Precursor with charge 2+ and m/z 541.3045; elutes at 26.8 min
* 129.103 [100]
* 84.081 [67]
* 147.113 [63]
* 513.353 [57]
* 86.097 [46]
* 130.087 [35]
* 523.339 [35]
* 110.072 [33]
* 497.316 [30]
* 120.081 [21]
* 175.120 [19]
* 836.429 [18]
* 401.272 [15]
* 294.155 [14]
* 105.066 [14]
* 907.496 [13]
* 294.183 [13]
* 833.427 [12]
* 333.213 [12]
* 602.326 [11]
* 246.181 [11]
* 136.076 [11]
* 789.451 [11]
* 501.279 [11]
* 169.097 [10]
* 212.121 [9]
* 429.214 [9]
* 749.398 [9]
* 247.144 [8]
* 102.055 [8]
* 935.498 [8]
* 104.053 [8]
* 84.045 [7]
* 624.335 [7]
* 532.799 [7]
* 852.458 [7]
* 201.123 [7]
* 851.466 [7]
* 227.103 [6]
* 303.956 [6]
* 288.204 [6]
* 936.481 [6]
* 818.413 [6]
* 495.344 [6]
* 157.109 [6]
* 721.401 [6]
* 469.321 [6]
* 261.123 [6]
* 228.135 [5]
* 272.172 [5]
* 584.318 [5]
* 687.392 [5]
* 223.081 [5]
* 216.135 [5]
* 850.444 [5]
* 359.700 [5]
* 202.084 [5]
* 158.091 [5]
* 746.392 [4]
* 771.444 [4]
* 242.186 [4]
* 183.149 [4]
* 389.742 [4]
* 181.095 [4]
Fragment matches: [(84.081, "immonium K-NH3"), (86.097, "immonium L/I"), (120.081, "immonium F"), (129.103, "y1-H2O+"), (130.087, "y1-NH3+"), (147.113, "y1+"), (246.181, "y2+"), (333.213, "y3+"), (501.279, "b5+"), (584.318, "b6-H2O+"), (602.326, "b6+"), (721.401, "a7+"), (749.398, "b7+"), (818.413, "b8-H2O+"), (836.429, "b8+"), (907.496, "y9-H2O+"), (935.498, "b9+")]
Top hit: RGSSITFSVK
Certainty: 0.99
PTMs: none
Elemental formula: C47H80N14O15
Theoretical neutral mass: 1080.5928 Da
Intensity explained: 48%
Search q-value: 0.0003
Protein: Obscurin (Obscn, A2AAJ9)
Position in protein: 6333-6342
Taxon: Mus musculus
Measured neutral mass: 1080.594 Da
Order not shown by the fragments: R1-I5

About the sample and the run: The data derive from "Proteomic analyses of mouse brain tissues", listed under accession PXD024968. The sample derives from Mus musculus. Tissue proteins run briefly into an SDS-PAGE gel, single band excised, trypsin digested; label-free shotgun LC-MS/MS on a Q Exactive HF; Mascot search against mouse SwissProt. Digested with trypsin. Spectra were recorded on Q Exactive HF using HCD fragmentation.